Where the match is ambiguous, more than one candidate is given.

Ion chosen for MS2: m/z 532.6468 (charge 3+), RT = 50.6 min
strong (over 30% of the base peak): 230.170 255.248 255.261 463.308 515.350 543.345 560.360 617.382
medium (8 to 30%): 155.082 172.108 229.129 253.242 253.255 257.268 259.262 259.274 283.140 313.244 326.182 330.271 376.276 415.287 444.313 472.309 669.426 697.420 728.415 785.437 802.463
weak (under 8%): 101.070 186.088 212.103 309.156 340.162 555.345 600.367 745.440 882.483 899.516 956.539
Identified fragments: 101.07 [a2], 155.08 [int(PG)], 186.09 [b3], 212.10 [int(GPG)], 230.17 [tag ion], 283.14 [int(PGQ)], 309.16 [int(PGPG)], 340.16 [int(GPGQ)], 376.28 [y1], 415.29 [int(GK[TMT6plex])], 463.31 [y2], 472.31 [int(GGK[TMT6plex])], 515.35 [a4], 543.35 [b4], 560.36 [y3], 617.38 [y4], 669.43 [a6], 697.42 [b6], 728.42 [y5-17], 745.44 [y5], 785.44 [y6-17], 802.46 [y6], 882.48 [y7-17], 899.52 [y7], 956.54 [y8]
ID: AGGK[TMT6plex]PGPGQGPSK[TMT6plex]
Match confidence: 0.99
Calculated monoisotopic mass: 1594.9197 Da | Precursor mass error: -0.7 ppm | Matched intensity: 67% | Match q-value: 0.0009 | Source protein: Uncharacterized protein (MGAL_10B055462, A0A8B6GZE3) | Measured neutral mass: 1594.919 Da | Residues whose order the peaks leave open: A1-G3

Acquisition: Sample species: Mytilus galloprovincialis. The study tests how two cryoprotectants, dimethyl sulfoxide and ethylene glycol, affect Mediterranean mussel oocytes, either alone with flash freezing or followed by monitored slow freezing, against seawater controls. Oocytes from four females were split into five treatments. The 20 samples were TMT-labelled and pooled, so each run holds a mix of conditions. Experimental condition: material: oocytes; multiplexed conditions: seawater control, DMSO 1.5 M, ethylene glycol 1.5 M, each cryoprotectant with flash freezing or monitored slow freezing; fraction: 5. Peptides were generated by digestion with trypsin. The data come from LTQ Orbitrap Elite.